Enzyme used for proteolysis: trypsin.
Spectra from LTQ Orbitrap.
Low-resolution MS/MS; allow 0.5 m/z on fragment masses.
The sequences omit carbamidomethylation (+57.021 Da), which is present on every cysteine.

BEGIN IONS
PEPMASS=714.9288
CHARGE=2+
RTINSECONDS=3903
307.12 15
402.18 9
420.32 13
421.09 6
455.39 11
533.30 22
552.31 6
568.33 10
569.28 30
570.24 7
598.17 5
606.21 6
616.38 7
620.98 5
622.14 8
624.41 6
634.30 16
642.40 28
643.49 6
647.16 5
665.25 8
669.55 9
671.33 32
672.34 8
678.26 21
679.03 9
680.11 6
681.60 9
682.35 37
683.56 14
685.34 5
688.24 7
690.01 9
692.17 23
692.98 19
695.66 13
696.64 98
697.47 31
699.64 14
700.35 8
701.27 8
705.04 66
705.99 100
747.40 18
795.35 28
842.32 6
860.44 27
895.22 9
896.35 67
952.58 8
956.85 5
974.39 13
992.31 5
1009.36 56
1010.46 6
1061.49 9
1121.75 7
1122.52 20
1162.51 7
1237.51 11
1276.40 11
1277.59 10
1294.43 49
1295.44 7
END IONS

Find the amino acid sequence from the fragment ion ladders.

Charge 2+ and m/z 714.9288 put the neutral mass of the precursor at 1427.843 Da.

y fragments, read from the C-terminus, starting with one water and one proton (19.018):
y? 455.39: +436.37 = an unresolved gap
y? 569.28: +113.89 = N
y? 682.35: +113.07 = L/I
y? 795.35: +113.00 = L/I
y? 896.35: +101.00 = T
y? 1009.36: +113.01 = L/I
y? 1122.52: +113.16 = L/I
y? 1237.51: +114.99 = D
y? 1294.43: +56.92 = G
Subtract the last y ion from the whole peptide (MH+): 134.42 = an unresolved gap

Reading the b ions from the N-terminus, with a proton (1.007) as the start:
b? 307.12: +306.11 = an unresolved gap
b? 420.32: +113.20 = L/I
b? 533.30: +112.98 = L/I
b? 634.30: +101.00 = T
b? 747.40: +113.10 = L/I
b? 860.44: +113.04 = L/I
b? 974.39: +113.95 = N
b? 1061.49: +87.10 = S
b? 1162.51: +101.02 = T
MH+ minus water minus the last b ion: 248.33 = a mass that would fit F + T, or M(+15.99) + T

These singly charged ions give only part of the sequence: [134.42]GDLLTLLNST[248.33]. Leu and Ile weigh the same, so both are written L.

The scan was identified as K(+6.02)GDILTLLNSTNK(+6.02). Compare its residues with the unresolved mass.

134.42 = K(+6.02) (calculated 134.115)
248.33 = NK(+6.02) (calculated 248.158)
The whole peptide comes to 1427.839 Da, against 1427.843 measured.

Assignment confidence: almost certain
Peak labels: 455.39 = y4+ | 569.28 = y5+ | 682.35 = y6+ | 795.35 = y7+ | 896.35 = y8+ | 1009.36 = y9+ | 1122.52 = y10+ | 1237.51 = y11+ | 1294.43 = y12+ | 307.12 = b3+ | 420.32 = b4+ | 533.30 = b5+ | 634.30 = b6+ | 747.40 = b7+ | 860.44 = b8+ | 974.39 = b9+ | 1061.49 = b10+ | 1162.51 = b11+ | 552.31 = y5-NH3+ | 665.25 = y6-NH3+ | 402.18 = b4-H2O+ | 616.38 = b6-H2O+ | 842.32 = b8-H2O+ | 606.21 = a6+ | 705.99 = precursor-H2O++ | 570.24 = y5+ iso1 | 1010.46 = y9+ iso1 | 1295.44 = y12+ iso1